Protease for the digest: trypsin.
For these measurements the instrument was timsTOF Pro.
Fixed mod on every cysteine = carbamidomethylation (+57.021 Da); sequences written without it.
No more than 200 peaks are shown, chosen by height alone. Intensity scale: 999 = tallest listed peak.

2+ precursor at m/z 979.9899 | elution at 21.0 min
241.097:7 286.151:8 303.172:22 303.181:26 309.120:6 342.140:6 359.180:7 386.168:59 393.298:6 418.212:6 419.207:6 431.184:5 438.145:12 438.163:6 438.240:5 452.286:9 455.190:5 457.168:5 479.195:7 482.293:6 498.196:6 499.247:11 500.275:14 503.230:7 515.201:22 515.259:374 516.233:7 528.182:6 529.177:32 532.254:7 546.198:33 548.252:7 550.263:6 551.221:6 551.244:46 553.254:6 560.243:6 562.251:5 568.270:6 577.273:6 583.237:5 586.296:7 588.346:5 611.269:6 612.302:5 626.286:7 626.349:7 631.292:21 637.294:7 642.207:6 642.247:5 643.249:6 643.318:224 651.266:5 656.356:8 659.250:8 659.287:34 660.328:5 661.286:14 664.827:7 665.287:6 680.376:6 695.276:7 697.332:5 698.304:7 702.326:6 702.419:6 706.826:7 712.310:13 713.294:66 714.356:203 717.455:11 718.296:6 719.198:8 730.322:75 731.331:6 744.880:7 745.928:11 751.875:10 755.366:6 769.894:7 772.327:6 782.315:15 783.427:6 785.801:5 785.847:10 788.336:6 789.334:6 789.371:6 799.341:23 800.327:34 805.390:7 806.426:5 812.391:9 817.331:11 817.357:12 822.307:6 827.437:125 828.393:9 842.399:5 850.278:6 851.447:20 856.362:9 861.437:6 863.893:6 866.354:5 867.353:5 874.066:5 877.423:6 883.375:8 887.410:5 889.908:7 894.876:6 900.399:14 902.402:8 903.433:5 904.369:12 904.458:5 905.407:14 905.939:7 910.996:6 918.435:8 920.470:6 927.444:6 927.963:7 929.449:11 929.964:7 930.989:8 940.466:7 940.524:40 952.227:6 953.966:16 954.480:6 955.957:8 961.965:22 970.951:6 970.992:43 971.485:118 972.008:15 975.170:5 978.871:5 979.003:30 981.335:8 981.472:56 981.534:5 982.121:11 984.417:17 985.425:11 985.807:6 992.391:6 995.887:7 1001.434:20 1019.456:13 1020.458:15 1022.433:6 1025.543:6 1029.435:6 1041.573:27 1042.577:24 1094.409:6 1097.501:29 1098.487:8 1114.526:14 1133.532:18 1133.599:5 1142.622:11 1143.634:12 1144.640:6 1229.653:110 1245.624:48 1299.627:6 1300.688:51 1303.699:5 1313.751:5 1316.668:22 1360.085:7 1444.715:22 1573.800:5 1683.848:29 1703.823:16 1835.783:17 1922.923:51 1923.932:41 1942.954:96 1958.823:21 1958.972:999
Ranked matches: no reliable match
Measured neutral mass: 1957.965 Da